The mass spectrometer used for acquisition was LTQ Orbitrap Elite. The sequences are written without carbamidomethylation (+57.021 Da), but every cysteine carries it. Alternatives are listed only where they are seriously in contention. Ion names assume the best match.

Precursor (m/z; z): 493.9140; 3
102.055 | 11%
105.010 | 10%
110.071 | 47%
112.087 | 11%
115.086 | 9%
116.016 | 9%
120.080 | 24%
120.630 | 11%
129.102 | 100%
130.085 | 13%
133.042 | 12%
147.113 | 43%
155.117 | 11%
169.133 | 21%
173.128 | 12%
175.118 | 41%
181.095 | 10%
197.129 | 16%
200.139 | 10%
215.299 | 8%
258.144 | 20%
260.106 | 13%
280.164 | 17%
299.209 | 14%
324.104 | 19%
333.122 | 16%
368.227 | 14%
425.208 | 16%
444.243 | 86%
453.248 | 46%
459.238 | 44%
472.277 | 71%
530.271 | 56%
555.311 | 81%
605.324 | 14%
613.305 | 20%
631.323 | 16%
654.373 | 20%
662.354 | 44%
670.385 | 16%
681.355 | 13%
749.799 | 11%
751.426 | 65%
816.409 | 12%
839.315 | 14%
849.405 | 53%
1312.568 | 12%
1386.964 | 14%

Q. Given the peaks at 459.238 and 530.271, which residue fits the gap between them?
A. Between the peaks lies a gap of 71.033, matching alanine (A), for which the residue mass is 71.037.

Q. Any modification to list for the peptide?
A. Yes. To report: phosphorylation on T9.

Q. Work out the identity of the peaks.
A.
- 129.102: y1-H2O
- 555.311: y5-H3PO4
- 472.277: y4
- 751.426: y7-H3PO4
- 530.271: b5
- 849.405: y7
- 459.238: b4
- 147.113: y1
- 169.133: int(PV-CO)
- 613.305: b6-H2O
- 654.373: y6-H3PO4
- 258.144: y2-H2O
- 425.208: y7 2+
- 631.323: b6
- 197.129: int(PV)
- 333.122: int(CAT)
- 299.209: b3
- 130.085: y1-NH3
- 260.106: int(VC)
- 133.042: imm(C(cam))
- 102.055: imm(E)
- 200.139: b2

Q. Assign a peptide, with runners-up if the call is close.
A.
1) KAVCATPVT[+79.9663]PVEK	99%

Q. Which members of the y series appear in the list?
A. y1, y4 and y7.